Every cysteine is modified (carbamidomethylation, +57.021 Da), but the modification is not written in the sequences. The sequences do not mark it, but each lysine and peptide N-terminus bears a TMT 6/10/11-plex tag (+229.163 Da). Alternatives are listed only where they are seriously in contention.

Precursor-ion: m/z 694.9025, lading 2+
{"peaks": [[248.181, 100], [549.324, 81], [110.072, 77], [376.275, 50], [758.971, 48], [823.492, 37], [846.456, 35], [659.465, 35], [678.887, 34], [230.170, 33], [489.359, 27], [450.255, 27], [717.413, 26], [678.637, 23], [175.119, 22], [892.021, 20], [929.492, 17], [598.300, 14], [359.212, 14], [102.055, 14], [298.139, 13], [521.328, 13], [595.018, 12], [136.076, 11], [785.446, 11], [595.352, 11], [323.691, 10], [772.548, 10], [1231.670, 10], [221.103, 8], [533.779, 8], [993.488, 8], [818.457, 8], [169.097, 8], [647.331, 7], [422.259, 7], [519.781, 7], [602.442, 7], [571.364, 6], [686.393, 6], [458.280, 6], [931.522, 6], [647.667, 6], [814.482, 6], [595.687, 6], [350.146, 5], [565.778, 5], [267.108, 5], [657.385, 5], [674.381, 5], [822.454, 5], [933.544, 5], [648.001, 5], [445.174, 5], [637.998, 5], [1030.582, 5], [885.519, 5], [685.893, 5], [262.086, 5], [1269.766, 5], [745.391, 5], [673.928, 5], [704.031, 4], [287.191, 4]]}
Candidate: EVLQSVLSER, strong
Modified residues: only the fixed ones | Precursor error: +2.2 ppm | Share of listed intensity explained: 12% | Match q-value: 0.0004 | Organism: Oceanidesulfovibrio marinus | Neutral mass: 1387.790 Da | Residues whose order the peaks leave open: Q4-V6, L7-E9
Peak labels:
175.119: y1 +R
931.522: y8
1030.582: y9 +V
359.212: b1 +E
458.280: b2 +V
571.364: b3 +L
885.519: b6 +QSV
685.893: precursor-H2O²⁺
686.393: precursor-NH3²⁺
102.055: immonium E
230.170: tag ion

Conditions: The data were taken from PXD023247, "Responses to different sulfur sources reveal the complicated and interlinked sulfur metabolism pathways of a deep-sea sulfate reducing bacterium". The sample derives from Oceanidesulfovibrio marinus. Sample conditions: run type: fraction series; strain: CS1; material: cells. The digesting enzyme was trypsin. Instrument: Q Exactive Plus (fragmentation by HCD).